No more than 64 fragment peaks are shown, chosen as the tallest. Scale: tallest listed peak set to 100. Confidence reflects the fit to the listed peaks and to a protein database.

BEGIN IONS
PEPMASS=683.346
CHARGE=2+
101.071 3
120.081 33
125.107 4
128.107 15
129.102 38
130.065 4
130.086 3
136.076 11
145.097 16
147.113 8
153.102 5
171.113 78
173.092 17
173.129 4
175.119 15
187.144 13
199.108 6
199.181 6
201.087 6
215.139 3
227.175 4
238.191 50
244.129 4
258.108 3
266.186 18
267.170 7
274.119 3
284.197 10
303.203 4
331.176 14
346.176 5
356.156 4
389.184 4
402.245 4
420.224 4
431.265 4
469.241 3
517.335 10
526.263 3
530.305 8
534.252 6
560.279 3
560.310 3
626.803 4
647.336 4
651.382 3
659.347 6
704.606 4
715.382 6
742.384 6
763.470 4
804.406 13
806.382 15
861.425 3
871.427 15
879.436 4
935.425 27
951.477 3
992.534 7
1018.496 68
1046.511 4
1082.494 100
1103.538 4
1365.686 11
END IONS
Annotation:
175.12	y_1
402.25	y_3
530.31	y_4
659.35	y_5
806.38	y_6
935.43	y_7
1082.49	y_8
284.20	b_2
431.27	b_3
560.31	b_4
742.38	y_6-CH4SO
871.43	y_7-CH4SO
1018.50	y_8-CH4SO
266.19	b_2-H2O
267.17	b_2-NH3
128.11	a_1
1365.69	prec
101.07	Q immonium
120.08	F immonium
Top hit: (+42.01)-IKFEM(+15.99)EQNLR
Assignment confidence: fair, 80%
Not ruled out: IK(+42.01)FEM(+15.99)EQNLR - speculative, 5%
Localization is not certain.
From protein: Keratin, type I cytoskeletal 9 (KRT9, P35527)
Neutral mass: 1364.677 Da

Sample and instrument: Source organism: Nicotiana benthamiana. Sample details: material: leaf; extract: streptavidin-enriched biotinylated proteins; treatment: biotin labelling; method: Q Exactive HF, top7; pooled peak list. The enzyme used for digestion was trypsin. Fragment peaks have been charge-reduced to 1+ wherever their charge could be determined.